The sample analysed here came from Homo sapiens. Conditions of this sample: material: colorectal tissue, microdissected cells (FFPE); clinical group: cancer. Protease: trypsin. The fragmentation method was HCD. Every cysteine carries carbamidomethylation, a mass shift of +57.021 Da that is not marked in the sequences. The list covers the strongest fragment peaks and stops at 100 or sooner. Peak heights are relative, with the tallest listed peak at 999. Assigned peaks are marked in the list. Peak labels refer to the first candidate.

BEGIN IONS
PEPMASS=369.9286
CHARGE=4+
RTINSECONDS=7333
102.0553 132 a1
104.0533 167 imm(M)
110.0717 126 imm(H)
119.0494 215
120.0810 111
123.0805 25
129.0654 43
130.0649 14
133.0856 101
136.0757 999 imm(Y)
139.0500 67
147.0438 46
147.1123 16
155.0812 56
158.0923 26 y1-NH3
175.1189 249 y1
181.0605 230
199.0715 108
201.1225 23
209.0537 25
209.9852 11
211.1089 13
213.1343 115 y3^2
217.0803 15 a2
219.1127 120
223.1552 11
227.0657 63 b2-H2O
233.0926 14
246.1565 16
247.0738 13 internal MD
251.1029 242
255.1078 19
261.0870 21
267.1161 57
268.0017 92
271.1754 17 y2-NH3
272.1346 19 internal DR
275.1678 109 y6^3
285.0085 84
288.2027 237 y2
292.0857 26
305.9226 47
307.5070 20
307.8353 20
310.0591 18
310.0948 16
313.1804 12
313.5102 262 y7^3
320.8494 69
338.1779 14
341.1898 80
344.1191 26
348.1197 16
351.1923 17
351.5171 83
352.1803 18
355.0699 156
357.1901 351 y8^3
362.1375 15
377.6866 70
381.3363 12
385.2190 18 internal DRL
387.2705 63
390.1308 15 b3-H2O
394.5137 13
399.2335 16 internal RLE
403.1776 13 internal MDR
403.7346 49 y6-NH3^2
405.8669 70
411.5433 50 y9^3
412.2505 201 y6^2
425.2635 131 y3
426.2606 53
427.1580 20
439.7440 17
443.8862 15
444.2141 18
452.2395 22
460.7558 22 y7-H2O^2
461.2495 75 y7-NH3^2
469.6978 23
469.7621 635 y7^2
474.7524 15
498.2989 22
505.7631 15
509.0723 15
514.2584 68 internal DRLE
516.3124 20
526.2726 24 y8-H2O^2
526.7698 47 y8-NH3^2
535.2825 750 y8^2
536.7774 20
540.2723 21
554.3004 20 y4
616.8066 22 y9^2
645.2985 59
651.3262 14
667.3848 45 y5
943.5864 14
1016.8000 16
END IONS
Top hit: EDYMDRLEHLR (confidence 99%)
Modified residues: none
Elemental formula: C62H97N19O21S
Calculated monoisotopic mass: 1475.6827 Da
Precursor mass error: +1.7 ppm
Share of listed intensity explained: 63%
Cleavages seen: 9 of 10
From protein: mRNA (2'-O-methyladenosine-N(6)-)-methyltransferase (PCIF1, Q9H4Z3)
Organism: Homo sapiens